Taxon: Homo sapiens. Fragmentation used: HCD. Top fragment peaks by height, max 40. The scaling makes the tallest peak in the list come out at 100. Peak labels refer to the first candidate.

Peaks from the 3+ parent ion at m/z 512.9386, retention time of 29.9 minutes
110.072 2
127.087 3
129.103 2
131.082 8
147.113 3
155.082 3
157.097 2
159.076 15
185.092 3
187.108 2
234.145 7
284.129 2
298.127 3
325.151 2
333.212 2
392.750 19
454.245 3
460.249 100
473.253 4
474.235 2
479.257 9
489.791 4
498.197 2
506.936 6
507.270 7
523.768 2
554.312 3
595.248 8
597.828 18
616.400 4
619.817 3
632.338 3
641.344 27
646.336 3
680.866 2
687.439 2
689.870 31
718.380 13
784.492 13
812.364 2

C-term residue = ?
Lysine, symbol K.

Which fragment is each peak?
147.11 y1; 234.15 y2; 333.21 y3; 616.40 y6; 687.44 y7; 784.49 y8; 392.75 y8++; 489.79 y10++; 554.31 y11++; 597.83 y12++; 641.34 y13++; 689.87 y14++; 460.25 y14+++; 718.38 y15++; 479.26 y15+++; 159.08 b2; 129.10 y1-H2O; 632.34 y13-H2O++; 680.87 y14-H2O++; 325.15 b4-H2O; 131.08 a2; 506.94 prec-H2O+++; 127.09 int GP-CO; 155.08 int GP; 157.10 int PS-CO; 185.09 int PS; 187.11 int VS; 595.25 int PSSEGH; 110.07 H immonium; 507.27 prec-H2O+++ isotope

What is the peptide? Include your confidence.
TGPSSEGHPAALVVSK, probability 99%